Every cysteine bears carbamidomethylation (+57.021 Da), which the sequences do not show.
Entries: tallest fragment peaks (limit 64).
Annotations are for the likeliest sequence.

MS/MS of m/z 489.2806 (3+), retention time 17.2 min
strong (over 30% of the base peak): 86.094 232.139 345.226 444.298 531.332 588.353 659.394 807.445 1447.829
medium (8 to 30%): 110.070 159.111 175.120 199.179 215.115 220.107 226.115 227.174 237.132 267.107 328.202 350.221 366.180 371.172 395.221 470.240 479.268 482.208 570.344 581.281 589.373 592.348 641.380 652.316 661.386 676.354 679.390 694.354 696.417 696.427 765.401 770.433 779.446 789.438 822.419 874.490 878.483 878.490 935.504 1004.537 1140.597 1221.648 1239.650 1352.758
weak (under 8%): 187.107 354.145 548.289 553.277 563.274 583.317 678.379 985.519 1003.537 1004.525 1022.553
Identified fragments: 86.094 = Imm-L/I; 110.070 = Imm-H; 159.111 = int SV-CO; 175.120 = y1; 187.107 = int SV; 199.179 = a2; 215.115 = y2-NH3; 227.174 = b2; 232.139 = y2; 267.107 = int HE; 328.202 = y3-NH3; 345.226 = y3; 350.221 = int LVH; 354.145 = int HES; 366.180 = int VHE; 395.221 = b7-H2O^2; 444.298 = y4; 479.268 = int LVHE; 482.208 = int HESQ; 531.332 = y5; 570.344 = y6-H2O; 588.353 = y6; 592.348 = b5; 641.380 = y7-H2O; 659.394 = y7; 661.386 = b6-H2O; 679.390 = b6; 770.433 = y8-NH3; 779.446 = a7; 789.438 = b7-H2O; 807.445 = b7; 874.490 = y9; 878.483 = b8; 935.504 = b9; 985.519 = y10-H2O; 1003.537 = y10; 1004.525 = b10-H2O; 1022.553 = b10; 1140.597 = y11; 1221.648 = y12-H2O; 1239.650 = y12; 1352.758 = y13
Top candidate: ILVHESQAGSVIGR
P(correct): 99%
Theoretical neutral mass: 1464.8049 Da | Precursor mass error: +10.3 ppm | Intensity explained: 77% | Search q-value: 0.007 | Measured neutral mass: 1464.820 Da | Residues the ladder does not order: none

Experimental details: The sample derives from Schistosoma haematobium. Conditions of this sample: run type: fraction series; strain: Egyptian strain; extract: OFFGEL fraction, trypsin digest; fraction: 15. The sample was digested using trypsin. The data come from TripleTOF 5600.